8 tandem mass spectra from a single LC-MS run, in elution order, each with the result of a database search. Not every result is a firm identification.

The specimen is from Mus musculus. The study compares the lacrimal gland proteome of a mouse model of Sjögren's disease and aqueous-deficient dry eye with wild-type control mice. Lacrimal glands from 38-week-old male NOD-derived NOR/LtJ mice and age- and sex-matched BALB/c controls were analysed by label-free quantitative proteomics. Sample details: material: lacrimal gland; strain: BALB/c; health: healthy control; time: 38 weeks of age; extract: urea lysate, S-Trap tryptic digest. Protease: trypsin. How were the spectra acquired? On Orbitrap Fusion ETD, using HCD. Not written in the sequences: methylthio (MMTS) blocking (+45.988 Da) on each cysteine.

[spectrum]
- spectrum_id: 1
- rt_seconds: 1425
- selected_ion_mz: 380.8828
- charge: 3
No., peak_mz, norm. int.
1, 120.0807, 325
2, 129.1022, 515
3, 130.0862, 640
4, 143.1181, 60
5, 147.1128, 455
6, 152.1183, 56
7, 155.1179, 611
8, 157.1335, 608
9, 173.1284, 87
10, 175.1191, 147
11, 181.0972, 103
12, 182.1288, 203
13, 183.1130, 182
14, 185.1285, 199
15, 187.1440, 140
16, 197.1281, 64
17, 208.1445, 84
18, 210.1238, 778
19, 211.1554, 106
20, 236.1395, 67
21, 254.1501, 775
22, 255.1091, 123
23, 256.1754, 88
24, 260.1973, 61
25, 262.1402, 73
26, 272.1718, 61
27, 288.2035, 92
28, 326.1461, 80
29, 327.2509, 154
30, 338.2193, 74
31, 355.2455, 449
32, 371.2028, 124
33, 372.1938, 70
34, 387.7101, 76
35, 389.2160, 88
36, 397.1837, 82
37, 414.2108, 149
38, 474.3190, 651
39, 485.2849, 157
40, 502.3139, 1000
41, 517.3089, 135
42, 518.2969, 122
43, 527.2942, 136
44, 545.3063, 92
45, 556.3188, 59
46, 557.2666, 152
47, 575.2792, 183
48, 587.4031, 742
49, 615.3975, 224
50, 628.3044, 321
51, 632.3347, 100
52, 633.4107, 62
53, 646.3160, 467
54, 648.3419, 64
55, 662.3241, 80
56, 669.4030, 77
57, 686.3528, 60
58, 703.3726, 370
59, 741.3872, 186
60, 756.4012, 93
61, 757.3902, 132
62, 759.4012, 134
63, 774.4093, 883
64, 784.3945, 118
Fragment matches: y1 (147.1128) | y2 (262.1402) | y4 (517.3089) | y5 (632.3347) | y6 (703.3726) | y7 (774.4093) | y7++ (387.7101) | b2 (183.1130) | b3 (254.1501) | y1-H2O (129.1022) | y1-NH3 (130.0862) | y6-NH3 (686.3528) | y7-H2O (756.4012) | y7-NH3 (757.3902) | b3-H2O (236.1395) | a2 (155.1179) | int(DRV) (371.2028) | int(AADR) (414.2108)
Top candidate: T[Dehydrated]VAIAADRVDK
Chance of being right: 0.85
Theoretical neutral mass: 1139.6299 Da

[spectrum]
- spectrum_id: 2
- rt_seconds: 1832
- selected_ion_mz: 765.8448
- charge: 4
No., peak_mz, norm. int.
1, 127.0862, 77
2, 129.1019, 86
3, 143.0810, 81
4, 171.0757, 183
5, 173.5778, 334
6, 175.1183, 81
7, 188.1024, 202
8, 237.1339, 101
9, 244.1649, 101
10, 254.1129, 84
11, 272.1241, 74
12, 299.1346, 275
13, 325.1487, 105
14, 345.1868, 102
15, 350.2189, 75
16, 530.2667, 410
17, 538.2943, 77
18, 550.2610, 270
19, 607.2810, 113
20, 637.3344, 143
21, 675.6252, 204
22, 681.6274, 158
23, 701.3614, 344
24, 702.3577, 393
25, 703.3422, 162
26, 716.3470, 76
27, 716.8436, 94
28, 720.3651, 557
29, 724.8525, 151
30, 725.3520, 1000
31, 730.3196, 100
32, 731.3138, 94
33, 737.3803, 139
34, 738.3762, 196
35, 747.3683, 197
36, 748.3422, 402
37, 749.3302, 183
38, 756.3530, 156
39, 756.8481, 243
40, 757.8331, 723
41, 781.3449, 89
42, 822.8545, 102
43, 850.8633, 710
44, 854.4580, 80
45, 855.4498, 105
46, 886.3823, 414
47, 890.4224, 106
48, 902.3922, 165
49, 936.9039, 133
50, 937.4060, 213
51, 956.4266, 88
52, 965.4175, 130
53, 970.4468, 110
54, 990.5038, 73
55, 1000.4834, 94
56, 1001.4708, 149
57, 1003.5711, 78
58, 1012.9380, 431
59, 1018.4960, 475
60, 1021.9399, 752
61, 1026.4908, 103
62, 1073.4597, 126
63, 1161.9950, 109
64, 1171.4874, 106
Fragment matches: y1 (175.1183) | y3 (345.1868) | y5 (530.2667) | y9 (902.3922) | y11 (1073.4597) | y15++ (757.8331) | y17++ (850.8633) | y18++ (886.3823) | y19++ (936.9039) | y20++ (965.4175) | y21++ (1021.9399) | y21+++ (681.6274) | b2 (171.0757) | b4 (325.1487) | b6 (550.2610) | b7 (607.2810) | b8 (720.3651) | b11 (1018.4960) | y21-H2O++ (1012.9380) | y24-H2O++ (1161.9950) | b8-H2O (702.3577) | b8-NH3 (703.3422) | b11-H2O (1000.4834) | b11-NH3 (1001.4708) | a2 (143.0810) | a11 (990.5038) | int(P[Oxidation]GT-H2O) (254.1129) | int(P[Oxidation]GT) (272.1241) | int(P[Oxidation]GQ) (299.1346) | y19++ isotope (937.4060)
Top candidate: GP[Oxidation]PGPQGLP[Oxidation]GQP[Oxidation]GTAGEP[Oxidation]GRDGNP[Oxidation]GSDGQP[Oxidation]GR
Chance of being right: 0.40
Next best: GPP[Oxidation]GPQGLP[Oxidation]GQP[Oxidation]GTAGEP[Oxidation]GRDGNP[Oxidation]GSDGQP[Oxidation]GR (0.35)
The fragments leave the site open.

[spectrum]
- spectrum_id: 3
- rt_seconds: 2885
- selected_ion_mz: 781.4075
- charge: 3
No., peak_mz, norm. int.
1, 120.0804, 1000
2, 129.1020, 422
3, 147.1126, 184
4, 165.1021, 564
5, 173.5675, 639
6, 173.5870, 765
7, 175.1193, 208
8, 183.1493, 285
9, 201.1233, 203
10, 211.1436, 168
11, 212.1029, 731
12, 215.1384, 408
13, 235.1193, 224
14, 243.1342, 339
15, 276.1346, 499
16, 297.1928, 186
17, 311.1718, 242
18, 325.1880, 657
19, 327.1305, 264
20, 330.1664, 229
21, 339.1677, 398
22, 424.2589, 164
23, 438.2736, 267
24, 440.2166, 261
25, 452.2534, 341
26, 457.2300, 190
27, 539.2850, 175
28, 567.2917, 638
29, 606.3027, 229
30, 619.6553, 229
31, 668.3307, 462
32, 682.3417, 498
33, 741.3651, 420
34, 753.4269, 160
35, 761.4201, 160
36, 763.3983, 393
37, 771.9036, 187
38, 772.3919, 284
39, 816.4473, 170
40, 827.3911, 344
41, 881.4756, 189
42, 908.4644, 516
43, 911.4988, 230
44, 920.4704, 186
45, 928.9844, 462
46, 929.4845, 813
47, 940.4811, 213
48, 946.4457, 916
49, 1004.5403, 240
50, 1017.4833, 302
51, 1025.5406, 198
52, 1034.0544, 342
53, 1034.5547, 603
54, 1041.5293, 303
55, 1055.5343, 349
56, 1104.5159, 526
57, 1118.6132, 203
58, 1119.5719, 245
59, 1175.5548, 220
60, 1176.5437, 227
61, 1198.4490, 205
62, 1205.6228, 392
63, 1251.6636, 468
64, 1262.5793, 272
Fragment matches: y1 (147.1126) | y7 (827.3911) | y8 (940.4811) | y9 (1041.5293) | y11 (1251.6636) | y16++ (928.9844) | y18++ (1034.0544) | b2 (276.1346) | y1-H2O (129.1020) | y16-NH3++ (920.4704) | y18-NH3++ (1025.5406) | b8-NH3 (946.4457) | int(PHENK) (606.3027) | immonium F (120.0804) | y16++ isotope (929.4845) | y18++ isotope (1034.5547)
Top candidate: FQPLPHENKPLTLSSYQTNK
Chance of being right: 0.90
Theoretical neutral mass: 2341.2066 Da
Organism: Mus musculus

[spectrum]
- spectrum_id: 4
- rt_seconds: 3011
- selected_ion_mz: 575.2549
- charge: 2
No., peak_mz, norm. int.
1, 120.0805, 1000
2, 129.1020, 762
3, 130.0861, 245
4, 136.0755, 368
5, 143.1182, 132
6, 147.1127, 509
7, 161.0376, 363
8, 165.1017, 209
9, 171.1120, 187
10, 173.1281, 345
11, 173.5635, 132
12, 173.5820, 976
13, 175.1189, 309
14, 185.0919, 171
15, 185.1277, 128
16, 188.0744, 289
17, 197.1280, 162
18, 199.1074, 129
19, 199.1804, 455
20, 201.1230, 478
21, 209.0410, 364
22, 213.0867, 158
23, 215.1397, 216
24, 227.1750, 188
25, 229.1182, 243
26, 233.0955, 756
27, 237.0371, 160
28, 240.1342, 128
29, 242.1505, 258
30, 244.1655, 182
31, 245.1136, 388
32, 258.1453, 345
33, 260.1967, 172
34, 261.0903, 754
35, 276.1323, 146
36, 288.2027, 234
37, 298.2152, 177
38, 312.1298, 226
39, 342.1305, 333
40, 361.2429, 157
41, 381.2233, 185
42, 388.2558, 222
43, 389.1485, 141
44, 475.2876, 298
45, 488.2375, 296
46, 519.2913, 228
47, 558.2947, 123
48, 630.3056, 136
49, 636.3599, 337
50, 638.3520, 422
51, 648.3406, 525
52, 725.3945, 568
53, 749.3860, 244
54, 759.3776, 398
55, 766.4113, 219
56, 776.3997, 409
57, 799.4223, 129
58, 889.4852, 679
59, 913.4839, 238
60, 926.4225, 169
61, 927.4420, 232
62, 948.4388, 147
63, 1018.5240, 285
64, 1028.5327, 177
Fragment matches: y1 (147.1127) | y3 (388.2558) | y4 (475.2876) | y5 (638.3520) | y6 (766.4113) | y7 (913.4839) | b2 (237.0371) | y1-H2O (129.1020) | y1-NH3 (130.0861) | y2-NH3 (258.1453) | y6-NH3 (749.3860) | a2 (209.0410) | immonium F (120.0805) | immonium Y (136.0755)
Top candidate: SCFQYSIQK
Chance of being right: 0.99
Theoretical neutral mass: 1148.4995 Da
Organism: Mus musculus

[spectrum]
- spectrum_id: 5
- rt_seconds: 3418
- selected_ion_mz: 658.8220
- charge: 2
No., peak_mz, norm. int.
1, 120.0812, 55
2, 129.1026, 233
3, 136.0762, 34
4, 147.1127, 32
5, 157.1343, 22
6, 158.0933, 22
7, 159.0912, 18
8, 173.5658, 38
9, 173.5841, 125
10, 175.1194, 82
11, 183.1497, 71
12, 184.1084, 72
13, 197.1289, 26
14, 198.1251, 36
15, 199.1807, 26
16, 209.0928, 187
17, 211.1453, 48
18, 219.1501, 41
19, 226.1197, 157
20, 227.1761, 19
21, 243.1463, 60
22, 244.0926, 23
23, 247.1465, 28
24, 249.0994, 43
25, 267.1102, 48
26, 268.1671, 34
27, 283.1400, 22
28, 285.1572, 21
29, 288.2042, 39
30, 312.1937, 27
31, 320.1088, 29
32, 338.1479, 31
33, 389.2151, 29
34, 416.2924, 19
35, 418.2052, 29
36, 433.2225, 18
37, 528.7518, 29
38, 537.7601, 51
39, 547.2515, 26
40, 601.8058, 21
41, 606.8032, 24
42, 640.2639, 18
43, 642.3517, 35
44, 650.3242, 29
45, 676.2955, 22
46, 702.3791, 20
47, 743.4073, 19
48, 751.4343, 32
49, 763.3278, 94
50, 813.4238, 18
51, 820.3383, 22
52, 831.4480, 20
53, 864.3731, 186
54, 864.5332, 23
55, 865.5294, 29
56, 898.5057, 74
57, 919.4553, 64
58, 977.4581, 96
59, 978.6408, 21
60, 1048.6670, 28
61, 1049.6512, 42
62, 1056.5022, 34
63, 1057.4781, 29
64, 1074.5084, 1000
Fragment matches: y1 (175.1194) | y3 (418.2052) | y4 (547.2515) | y5 (676.2955) | y6 (763.3278) | y7 (864.3731) | y8 (977.4581) | y9 (1074.5084) | y9++ (537.7601) | y10++ (601.8058) | b2 (243.1463) | y1-NH3 (158.0933) | y9-H2O (1056.5022) | y9-NH3 (1057.4781) | y9-H2O++ (528.7518) | b2-NH3 (226.1197) | precursor-NH3++ (650.3242) | int(PL-CO) (183.1497) | int(PL) (211.1453) | int(EN) (244.0926) | int(PLT) (312.1937)
Top candidate: NKPLTSEENER
Chance of being right: 0.99
Theoretical neutral mass: 1315.6368 Da
Organism: Mus musculus

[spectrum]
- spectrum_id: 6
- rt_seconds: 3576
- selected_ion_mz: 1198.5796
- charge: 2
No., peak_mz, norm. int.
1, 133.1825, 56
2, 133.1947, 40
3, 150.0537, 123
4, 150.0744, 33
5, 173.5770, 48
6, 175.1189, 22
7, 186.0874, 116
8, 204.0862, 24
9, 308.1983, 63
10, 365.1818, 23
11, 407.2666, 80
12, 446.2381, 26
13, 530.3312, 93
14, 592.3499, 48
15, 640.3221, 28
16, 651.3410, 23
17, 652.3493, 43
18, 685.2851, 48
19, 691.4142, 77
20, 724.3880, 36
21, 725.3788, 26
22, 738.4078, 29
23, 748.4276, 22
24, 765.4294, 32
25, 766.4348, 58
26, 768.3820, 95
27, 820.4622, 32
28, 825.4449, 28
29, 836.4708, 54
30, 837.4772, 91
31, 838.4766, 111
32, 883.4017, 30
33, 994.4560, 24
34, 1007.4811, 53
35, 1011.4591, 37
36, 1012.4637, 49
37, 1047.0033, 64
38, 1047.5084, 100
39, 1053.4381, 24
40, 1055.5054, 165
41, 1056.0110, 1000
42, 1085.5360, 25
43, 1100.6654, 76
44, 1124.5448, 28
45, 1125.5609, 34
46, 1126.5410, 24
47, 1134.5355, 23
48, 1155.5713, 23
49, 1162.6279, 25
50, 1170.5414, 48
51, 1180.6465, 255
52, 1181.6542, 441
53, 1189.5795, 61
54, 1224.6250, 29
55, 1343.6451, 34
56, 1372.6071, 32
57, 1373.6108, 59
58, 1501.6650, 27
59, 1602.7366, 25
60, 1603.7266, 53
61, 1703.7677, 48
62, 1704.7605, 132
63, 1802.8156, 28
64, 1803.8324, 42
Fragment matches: y1 (175.1189) | y4 (446.2381) | y6 (640.3221) | y7 (768.3820) | y8 (883.4017) | y9 (1011.4591) | y10 (1124.5448) | y12 (1372.6071) | y13 (1501.6650) | y16 (1802.8156) | y19++ (1055.5054) | b2 (186.0874) | b6 (592.3499) | b7 (691.4142) | y19-NH3++ (1047.0033) | b4-NH3 (365.1818) | y9 isotope (1012.4637) | y19-NH3++ isotope (1047.5084) | y19++ isotope (1056.0110) | y12 isotope (1373.6108) | y16 isotope (1803.8324)
Top candidate: GQVPPLVTTECVIQDQGHSSPR selected as M+2
Chance of being right: 0.99
Theoretical neutral mass: 2393.1468 Da
Organism: Mus musculus

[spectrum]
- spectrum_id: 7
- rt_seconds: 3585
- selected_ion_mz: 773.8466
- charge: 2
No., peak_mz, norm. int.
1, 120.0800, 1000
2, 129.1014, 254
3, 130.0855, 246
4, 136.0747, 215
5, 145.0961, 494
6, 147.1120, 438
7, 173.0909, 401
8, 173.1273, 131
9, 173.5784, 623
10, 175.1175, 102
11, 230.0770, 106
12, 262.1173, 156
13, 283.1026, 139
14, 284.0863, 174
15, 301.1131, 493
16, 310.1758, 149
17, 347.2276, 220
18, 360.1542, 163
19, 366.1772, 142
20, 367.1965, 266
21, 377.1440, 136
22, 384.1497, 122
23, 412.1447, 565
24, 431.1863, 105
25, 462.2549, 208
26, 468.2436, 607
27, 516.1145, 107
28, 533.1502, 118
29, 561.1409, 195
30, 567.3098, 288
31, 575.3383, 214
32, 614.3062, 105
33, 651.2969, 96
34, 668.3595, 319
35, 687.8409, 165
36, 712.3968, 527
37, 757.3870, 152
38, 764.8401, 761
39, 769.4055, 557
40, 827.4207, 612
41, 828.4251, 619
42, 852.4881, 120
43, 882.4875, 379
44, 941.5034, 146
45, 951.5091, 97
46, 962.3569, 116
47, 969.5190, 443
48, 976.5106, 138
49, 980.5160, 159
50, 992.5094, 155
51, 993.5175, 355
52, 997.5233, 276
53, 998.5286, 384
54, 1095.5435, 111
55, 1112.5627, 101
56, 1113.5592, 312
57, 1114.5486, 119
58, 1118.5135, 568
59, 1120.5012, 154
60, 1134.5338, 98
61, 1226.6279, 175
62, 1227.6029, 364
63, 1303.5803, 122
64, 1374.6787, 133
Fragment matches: y1 (147.1120) | y2 (310.1758) | y3 (367.1965) | y4 (468.2436) | y5 (567.3098) | y6 (668.3595) | y7 (769.4055) | y8 (882.4875) | y9 (969.5190) | y10 (1118.5135) | b3 (301.1131) | y1-H2O (129.1014) | y1-NH3 (130.0855) | y9-H2O (951.5091) | b3-H2O (283.1026) | b3-NH3 (284.0863) | b4-NH3 (412.1447) | b5-NH3 (561.1409) | b9-H2O (962.3569) | precursor-H2O++ (764.8401) | immonium Y (136.0747)
Top candidate: QN[Deamidated]GQCSLTTVTGYK
Chance of being right: 0.90
Theoretical neutral mass: 1545.6803 Da

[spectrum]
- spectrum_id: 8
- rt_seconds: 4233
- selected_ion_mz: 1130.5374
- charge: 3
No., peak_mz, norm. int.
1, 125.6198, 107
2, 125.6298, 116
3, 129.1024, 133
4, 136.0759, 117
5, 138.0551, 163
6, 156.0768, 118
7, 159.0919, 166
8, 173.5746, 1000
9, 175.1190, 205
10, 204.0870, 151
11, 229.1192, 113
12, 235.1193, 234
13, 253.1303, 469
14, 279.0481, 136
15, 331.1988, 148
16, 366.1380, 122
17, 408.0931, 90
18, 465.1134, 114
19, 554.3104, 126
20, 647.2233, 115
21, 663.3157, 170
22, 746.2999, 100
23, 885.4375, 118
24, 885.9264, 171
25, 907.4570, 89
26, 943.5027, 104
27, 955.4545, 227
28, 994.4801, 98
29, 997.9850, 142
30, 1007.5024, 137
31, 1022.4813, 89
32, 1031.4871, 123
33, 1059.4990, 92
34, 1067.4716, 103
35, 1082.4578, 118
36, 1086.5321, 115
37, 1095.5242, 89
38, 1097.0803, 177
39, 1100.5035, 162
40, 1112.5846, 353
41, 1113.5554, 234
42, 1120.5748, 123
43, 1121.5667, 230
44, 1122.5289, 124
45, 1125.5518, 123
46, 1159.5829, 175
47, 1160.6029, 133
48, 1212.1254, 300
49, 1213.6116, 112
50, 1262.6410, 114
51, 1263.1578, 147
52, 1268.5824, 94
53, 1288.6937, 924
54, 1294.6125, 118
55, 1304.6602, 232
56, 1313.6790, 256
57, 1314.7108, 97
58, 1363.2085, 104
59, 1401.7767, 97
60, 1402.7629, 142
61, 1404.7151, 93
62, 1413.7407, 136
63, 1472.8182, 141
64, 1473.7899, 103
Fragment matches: y1 (175.1190) | y4 (554.3104) | y8 (1007.5024) | y9 (1120.5748) | y11 (1288.6937) | y12 (1401.7767) | y13 (1472.8182) | y23++ (1212.1254) | y24++ (1262.6410) | b2 (279.0481) | b3 (408.0931) | b4 (465.1134) | y25-NH3++ (1304.6602) | y27-NH3++ (1404.7151) | b6-H2O (647.2233) | b7-H2O (746.2999) | immonium Y (136.0759)
Top candidate: CEEGVTVTTPSMSGAGSYLALPALTNTHHELR selected as M+1
Chance of being right: 0.90
Theoretical neutral mass: 3387.5897 Da
Organism: Mus musculus